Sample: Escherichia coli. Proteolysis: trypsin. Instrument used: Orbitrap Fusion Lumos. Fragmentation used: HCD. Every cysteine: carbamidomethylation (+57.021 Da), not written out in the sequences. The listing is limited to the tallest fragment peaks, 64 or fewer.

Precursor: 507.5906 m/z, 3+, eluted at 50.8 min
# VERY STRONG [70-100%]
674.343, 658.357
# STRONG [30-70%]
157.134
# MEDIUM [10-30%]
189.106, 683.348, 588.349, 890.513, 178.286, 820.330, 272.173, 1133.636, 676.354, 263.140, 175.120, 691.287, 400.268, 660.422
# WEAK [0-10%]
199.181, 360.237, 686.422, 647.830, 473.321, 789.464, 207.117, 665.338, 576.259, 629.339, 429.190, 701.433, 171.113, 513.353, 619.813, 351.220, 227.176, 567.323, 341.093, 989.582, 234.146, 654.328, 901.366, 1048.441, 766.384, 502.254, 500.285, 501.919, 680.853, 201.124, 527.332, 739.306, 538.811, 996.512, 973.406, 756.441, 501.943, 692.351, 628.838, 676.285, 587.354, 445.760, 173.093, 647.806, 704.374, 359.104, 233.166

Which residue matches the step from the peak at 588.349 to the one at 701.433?
The step is 113.084; leucine or isoleucine (L/I) has residue mass 113.084 and matches it.

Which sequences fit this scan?
HGYAFN(+0.98)ELDLGKR (high)

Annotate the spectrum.
  175.120 y1
  360.237 y3
  473.321 y4
  588.349 y5
  701.433 y6
  351.220 y6++
  692.351 y12++
  429.190 b4
  576.259 b5
  691.287 b6
  820.330 b7
  1048.441 b9
  683.348 y12-H2O++
  501.919 parent-NH3+++
  502.254 parent-NH3+++ iso1

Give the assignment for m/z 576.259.
The peak at m/z 576.259 belongs to b5, i.e. the first 5 residues (HGYAF), charge 1+.

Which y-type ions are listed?
y1, y3, y4, y5, y6 and y12.

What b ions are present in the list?
b4, b5, b6, b7 and b9.